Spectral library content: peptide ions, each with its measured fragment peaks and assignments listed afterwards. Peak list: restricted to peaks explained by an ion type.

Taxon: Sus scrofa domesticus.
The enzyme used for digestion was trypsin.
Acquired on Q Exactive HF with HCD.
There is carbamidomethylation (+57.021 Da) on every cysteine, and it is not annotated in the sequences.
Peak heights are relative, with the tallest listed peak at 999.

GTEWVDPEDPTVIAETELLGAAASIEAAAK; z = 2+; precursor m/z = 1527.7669
270.108 237 b3-H2O+
280.167 98 internal PTV-H2O
288.118 162 b3+
289.188 112 y3+
298.120 156 internal EW-H2O
298.177 106 internal PTV
316.130 167 internal EW
342.130 494 internal DPE
360.225 221 y4+
401.183 217 internal WVD
411.261 117 internal PTVI
446.204 215 a4+
474.199 325 b4+
489.265 268 y5+
540.229 117 internal PEDPT
545.276 152 a5+
555.258 200 b5-H2O+
573.268 337 b5+
602.351 160 y6+
639.300 232 internal PEDPTV
688.295 222 b6+
689.388 195 y7+
760.422 341 y8+
831.457 419 y9+
902.489 173 y10+
914.394 123 b8+
959.515 999 y11+
1072.600 375 y12+
1184.123 186 y24++
1185.673 215 y13+
1314.721 220 y14+
1415.786 273 y15+
1416.786 309 y15+ M+1
1544.808 273 y16+
1545.805 296 y16+ M+1
1615.853 707 y17+
1728.943 613 y18+
1828.010 94 y19+
2026.099 577 y21+
2141.149 116 y22+
2367.215 196 y24+
Estimated confidence: 0.99

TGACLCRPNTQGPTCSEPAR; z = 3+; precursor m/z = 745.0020
159.076 597 b2+
175.119 168 y1+
212.103 161 b3-H2O+
230.113 251 b3+
232.075 104 internal AC
326.184 125 y3-NH3+
343.208 458 y3+
362.148 118 a4+
390.144 186 b4+
401.681 90 y7-H2O++
459.211 192 y8++
472.251 129 y4+
487.723 123 y9++
559.283 306 y5+
719.314 376 y6+
776.867 112 y14-H2O++
785.873 212 y14++
801.357 179 b7-H2O+
819.366 203 b7+
820.367 430 y7+
857.382 175 y15-NH3++
865.890 825 y15++
913.415 111 y16-H2O++
913.922 154 y16-NH3++
917.418 486 y8+
922.429 679 y16++
974.437 999 y9+
993.932 190 y17-NH3++
1002.448 635 y17++
1030.462 263 b9+
1037.960 319 y18++
1066.476 185 y19++
1084.497 228 y10-H2O+
1102.499 206 y10+
1259.570 128 b11+
1316.589 108 b12+
Estimated confidence: 0.99

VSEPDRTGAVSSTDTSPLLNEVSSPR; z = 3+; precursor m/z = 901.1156
187.108 44 b2+
189.087 25 internal ST
199.071 29 internal SE-H2O
211.145 84 internal PL
217.082 44 internal SE
228.134 31 internal LN
255.147 39 y2-NH3+
272.172 78 y2+
298.141 71 b3-H2O+
324.229 30 internal PLL
359.205 96 y3+
391.146 31 internal SSTD
446.236 189 y4+
545.305 169 y5+
556.310 223 y10++
567.316 27 internal PLLNE
598.295 30 internal PDRTGA
674.347 112 y6+
684.334 28 b6+
771.369 29 y7-NH3+
786.866 25 b16-H2O++
787.366 36 b16-H2O++ M+1
788.391 397 y7+
835.396 33 b17-H2O++
913.440 181 b9+
984.514 67 a10+
1012.508 249 b10+
1014.556 136 y9+
1094.593 38 y10-NH3+
1099.542 104 b11+
1111.613 999 y10+
1168.568 42 b12-H2O+
1186.576 60 b12+
1198.648 214 y11+
1287.626 48 b13+
1299.693 123 y12+
1402.646 147 b14+
1414.722 73 y13+
1503.695 51 b15+
1515.766 28 y14+
1562.733 32 a16+
1573.709 44 b16-NH3+
1590.722 112 b16+
Estimated confidence: 0.99

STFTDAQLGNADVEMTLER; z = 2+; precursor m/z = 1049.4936
175.119 176 y1+
187.071 43 internal DA
189.087 54 b2+
200.103 55 internal AQ
217.082 56 internal TD
221.128 40 internal TF-CO
231.113 41 internal TF-H2O
249.123 93 internal TF
288.120 51 internal TDA
304.163 60 y2+
315.132 56 internal DAQ
318.145 141 b3-H2O+
346.141 71 internal FTD-H2O
364.151 87 internal FTD
416.180 56 internal TDAQ
417.246 75 y3+
419.195 55 b4-H2O+
435.189 54 internal FTDA
518.296 110 y4+
534.216 84 b5-H2O+
552.232 46 b5+
605.258 98 b6-H2O+
623.274 83 b6+
649.334 204 y5+
733.318 43 b7-H2O+
751.329 44 b7+
778.378 177 y6+
864.404 70 b8+
877.445 281 y7+
992.473 197 y8+
1063.510 224 y9+
1177.551 170 y10+
1234.576 999 y11+
1330.640 43 y12-NH3+
1347.658 559 y12+
1458.689 153 y13-NH3+
1475.722 188 y13+
1546.756 150 y14+
1661.776 86 y15+
Estimated confidence: 0.99

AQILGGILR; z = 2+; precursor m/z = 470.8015
84.045 19 imm. Q-NH3
86.097 234 imm. L/I
101.071 15 imm. Q
112.087 12 imm. R-NH3
158.093 21 y1-NH3+
171.113 13 internal LG
172.108 44 a2+
175.119 138 y1+
183.077 353 b2-NH3+
199.181 57 internal IL-CO
200.103 999 b2+
227.175 26 internal IL
228.135 54 internal LGG
271.176 61 y2-NH3+
288.203 24 y2+
296.162 17 b3-NH3+
313.188 136 b3+
314.711 12 y6++
341.218 41 internal ILGG
426.268 29 b4+
458.309 46 y4+
498.304 20 y5-NH3+
515.331 390 y5+
611.390 14 y6-NH3+
628.414 419 y6+
741.498 368 y7+
852.532 30 y8-NH3+
Estimated confidence: 0.99